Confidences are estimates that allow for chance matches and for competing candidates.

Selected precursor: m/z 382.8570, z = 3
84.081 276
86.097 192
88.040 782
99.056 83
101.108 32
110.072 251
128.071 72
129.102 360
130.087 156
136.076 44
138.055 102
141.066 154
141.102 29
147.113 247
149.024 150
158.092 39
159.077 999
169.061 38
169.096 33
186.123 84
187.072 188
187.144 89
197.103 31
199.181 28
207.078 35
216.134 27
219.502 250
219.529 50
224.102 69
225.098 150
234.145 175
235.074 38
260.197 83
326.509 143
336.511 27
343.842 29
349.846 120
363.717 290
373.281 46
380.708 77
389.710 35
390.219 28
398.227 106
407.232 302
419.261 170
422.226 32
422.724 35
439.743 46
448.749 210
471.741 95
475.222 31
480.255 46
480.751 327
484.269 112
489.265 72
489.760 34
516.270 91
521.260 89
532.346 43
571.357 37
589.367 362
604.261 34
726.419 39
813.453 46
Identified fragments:
147.113 y1 +K
234.145 y2 +S
419.261 y3 +K(+57.02)
532.346 y4 +L
589.367 y5 +G
726.419 y6 +H
363.717 y6++
813.453 y7 +S
407.232 y7++
480.751 y8++ +M(+15.99)
516.270 y9++ +A
187.072 b2 +DA
129.102 y1-H2O
130.087 y1-NH3
216.134 y2-H2O
571.357 y5-H2O
398.227 y7-H2O++
448.749 y8-CH4SO++
471.741 y8-H2O++
484.269 y9-CH4SO++
169.061 b2-H2O
88.040 a1
159.077 a2
197.103 int. SH-CO
207.078 int. M(+15.99)S-CO
225.098 int. SH
235.074 int. M(+15.99)S
84.081 immonium K-NH3
86.097 immonium L/I
101.108 immonium K
110.072 immonium H
Leading candidate: DAM(+15.99)SHGLK(+57.02)SK (confidence 90%)
Molecular formula: C46H79N15O17S
Precursor mass error: -0.6 ppm
Matched intensity: 73%
Backbone bonds with an ion: 9 of 9
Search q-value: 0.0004
Protein match: Aconitate hydratase, mitochondrial (mAcon1, Q9VIE8)
Location: 410-419
Protein's organism: Drosophila melanogaster
Neutral mass: 1145.549 Da
Stretches of unproven order: none

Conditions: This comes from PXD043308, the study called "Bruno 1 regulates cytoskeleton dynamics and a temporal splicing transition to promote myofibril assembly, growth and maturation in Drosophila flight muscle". The sample was taken from Drosophila melanogaster. Sample conditions: material: flight muscle. The proteins were cleaved with trypsin. Which instrument and fragmentation? Q Exactive HF and HCD.